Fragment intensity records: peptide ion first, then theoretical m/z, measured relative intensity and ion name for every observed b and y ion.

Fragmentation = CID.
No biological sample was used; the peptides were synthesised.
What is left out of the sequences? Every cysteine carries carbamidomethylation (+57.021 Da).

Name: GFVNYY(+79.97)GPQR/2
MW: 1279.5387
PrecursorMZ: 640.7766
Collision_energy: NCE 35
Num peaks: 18
205.097 90 b2
303.178 40 y2
304.166 150 b3
400.230 430 y3
418.208 120 b4
432.176 20 y6²⁺
457.252 959 y4
538.732 999 y8²⁺
581.272 70 b5
612.266 220 y9²⁺
700.281 130 y5
824.302 450 b6
863.345 410 y6
881.323 290 b7
977.388 989 y7
978.376 200 b8
1076.456 70 y8
1106.434 140 b9

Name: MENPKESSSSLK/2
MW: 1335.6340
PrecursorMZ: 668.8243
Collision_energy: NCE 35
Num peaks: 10
261.090 20 b2
452.197 10 b8²⁺
481.761 10 y9²⁺
521.293 10 y5
539.229 999 b10²⁺
603.304 10 y11²⁺
608.325 20 y6
737.368 20 y7
1076.558 70 y10
1077.452 20 b10

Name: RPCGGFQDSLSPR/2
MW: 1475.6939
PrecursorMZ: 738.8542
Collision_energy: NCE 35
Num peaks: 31
254.161 20 b2
272.172 30 y2
337.677 10 y6²⁺
359.204 30 y3
414.192 10 b3
459.698 20 b8²⁺
471.213 20 b4
472.288 20 y4
475.241 30 y8²⁺
503.751 20 y9²⁺
528.235 20 b5
532.262 10 y10²⁺
559.320 989 y5
603.272 40 b11²⁺
612.277 20 y11²⁺
651.798 20 b12²⁺
660.804 50 y12²⁺
674.347 110 y6
675.303 80 b6
802.405 20 y7
803.362 40 b7
918.389 999 b8
949.474 10 y8
1005.421 30 b9
1006.495 30 y9
1063.517 70 y10
1118.505 80 b10
1205.537 120 b11
1223.547 50 y11
1302.590 30 b12
1320.600 100 y12

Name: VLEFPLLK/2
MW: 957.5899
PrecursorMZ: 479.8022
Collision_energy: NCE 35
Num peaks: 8
213.160 280 b2
342.202 70 b3
430.268 50 y7²⁺
470.334 50 y4
617.402 190 y5
746.445 999 y6
812.492 30 b7
859.529 50 y7

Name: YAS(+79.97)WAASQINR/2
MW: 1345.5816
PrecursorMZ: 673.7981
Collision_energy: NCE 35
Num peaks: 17
235.108 50 b2
289.162 200 y2
402.106 320 b3
530.305 250 y4
556.748 50 y9²⁺
588.185 30 b4
592.266 40 y10²⁺
617.337 999 y5
659.223 80 b5
688.374 719 y6
730.260 30 b6
759.411 490 y7
817.292 10 b7
945.490 170 y8
1058.434 50 b9
1112.488 80 y9
1172.477 30 b10

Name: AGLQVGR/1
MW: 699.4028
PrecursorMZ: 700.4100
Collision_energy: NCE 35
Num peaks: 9
232.140 80 y2
242.150 679 b3
331.209 210 y3
370.208 999 b4
459.267 160 y4
469.277 739 b5
526.298 190 b6
572.352 300 y5
629.373 100 y6

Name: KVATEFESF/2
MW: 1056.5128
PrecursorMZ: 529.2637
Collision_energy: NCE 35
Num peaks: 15
166.086 300 y1
228.171 40 b2
253.118 619 y2
265.153 10 b5²⁺
299.208 160 b3
382.161 160 y3
400.255 170 b4
403.208 20 b7²⁺
446.724 170 b8²⁺
658.272 140 y5
676.366 270 b6
759.320 210 y6
805.409 999 b7
830.357 80 y7
892.441 769 b8

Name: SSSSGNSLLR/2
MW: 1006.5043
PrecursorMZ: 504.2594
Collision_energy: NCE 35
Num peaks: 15
175.071 353 b2
262.103 20 b3
288.203 255 y2
349.135 59 b4
401.287 118 y3
406.157 39 b5
460.743 137 y9²⁺
488.319 274 y4
520.200 39 b6
602.362 294 y5
607.232 39 b7
659.383 607 y6
720.316 78 b8
746.416 568 y7
833.400 999 b9

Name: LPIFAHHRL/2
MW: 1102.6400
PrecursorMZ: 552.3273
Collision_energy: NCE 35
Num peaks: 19
211.144 60 b2
281.664 10 y4²⁺
288.203 60 y2
317.183 10 y5²⁺
324.228 40 b3
390.717 110 y6²⁺
425.262 200 y3
447.259 150 y7²⁺
471.297 50 b4
486.780 270 b8²⁺
495.785 999 y8²⁺
542.334 80 b5
562.321 170 y4
633.358 170 y5
679.393 100 b6
780.426 240 y6
816.452 40 b7
893.510 100 y7
990.563 20 y8

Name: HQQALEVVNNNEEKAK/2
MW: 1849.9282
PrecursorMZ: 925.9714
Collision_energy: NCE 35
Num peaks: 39
266.125 60 b2
346.245 96 y3
394.183 84 b3
465.220 193 b4
475.287 144 y4
510.267 12 b9²⁺
567.289 36 b10²⁺
572.801 24 y10²⁺
578.305 277 b5
604.330 60 y5
624.310 24 b11²⁺
637.323 36 y11²⁺
688.831 24 b12²⁺
693.865 36 y12²⁺
707.347 541 b6
718.373 156 y6
729.383 72 y13²⁺
753.353 60 b13²⁺
793.413 120 y14²⁺
806.416 698 b7
817.400 72 b14²⁺
832.416 229 y7
852.919 999 b15²⁺
857.442 650 y15²⁺
905.484 650 b8
946.459 650 y8
1019.527 205 b9
1045.527 782 y9
1133.570 144 b10
1144.596 734 y10
1247.613 72 b11
1273.638 638 y11
1376.655 241 b12
1386.722 361 y12
1457.759 457 y13
1505.698 397 b13
1585.818 518 y14
1633.793 72 b14
1713.877 36 y15